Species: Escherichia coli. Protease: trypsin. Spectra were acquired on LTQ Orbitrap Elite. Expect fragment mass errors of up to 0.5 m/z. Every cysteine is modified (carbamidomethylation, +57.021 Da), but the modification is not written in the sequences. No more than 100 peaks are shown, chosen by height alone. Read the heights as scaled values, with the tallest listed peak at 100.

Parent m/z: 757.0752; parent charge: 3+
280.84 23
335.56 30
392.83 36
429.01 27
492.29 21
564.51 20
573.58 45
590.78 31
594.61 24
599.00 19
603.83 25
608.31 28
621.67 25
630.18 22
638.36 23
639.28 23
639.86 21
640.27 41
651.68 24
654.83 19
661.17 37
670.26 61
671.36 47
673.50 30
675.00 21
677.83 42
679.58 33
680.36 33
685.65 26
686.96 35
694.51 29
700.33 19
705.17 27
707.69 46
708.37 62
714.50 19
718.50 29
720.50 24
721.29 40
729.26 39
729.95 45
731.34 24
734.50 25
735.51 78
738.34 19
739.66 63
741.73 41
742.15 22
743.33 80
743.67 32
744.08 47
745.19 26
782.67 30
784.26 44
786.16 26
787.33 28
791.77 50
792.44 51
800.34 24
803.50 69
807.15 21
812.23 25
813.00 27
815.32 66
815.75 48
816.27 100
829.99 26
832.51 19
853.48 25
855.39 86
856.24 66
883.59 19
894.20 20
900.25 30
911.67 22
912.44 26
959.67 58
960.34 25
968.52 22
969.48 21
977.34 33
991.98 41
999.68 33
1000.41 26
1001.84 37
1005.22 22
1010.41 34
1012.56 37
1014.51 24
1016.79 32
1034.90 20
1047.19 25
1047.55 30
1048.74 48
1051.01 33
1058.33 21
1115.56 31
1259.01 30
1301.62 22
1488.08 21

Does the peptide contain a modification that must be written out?
No, there is none to report.

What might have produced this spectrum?
GLIDAVAFGRDWIANPDLVAR
Reliability: 0.99
Competing matches: none found

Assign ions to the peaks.
* 392.83 = y7++
* 640.27 = b7
* 670.26 = y6
* 708.37 = b13++
* 734.50 = b14-H2O++
* 741.73 = y13++
* 743.33 = b14++
* 784.26 = y7
* 787.33 = b8
* 800.34 = b15++
* 815.32 = y14++
* 855.39 = y8
* 900.25 = y16++
* 968.52 = y9
* 1000.41 = b10
* 1012.56 = b19++
* 1115.56 = b11
* 1301.62 = b12

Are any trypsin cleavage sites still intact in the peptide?
1 left uncut: after R10.

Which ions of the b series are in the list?
b7, b8, b10, b11, b12, b13, b14, b15 and b19.

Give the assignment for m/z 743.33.
The signal at m/z 743.33 is annotated b14++: the first 14 residues (GLIDAVAFGRDWIA), charge 2+.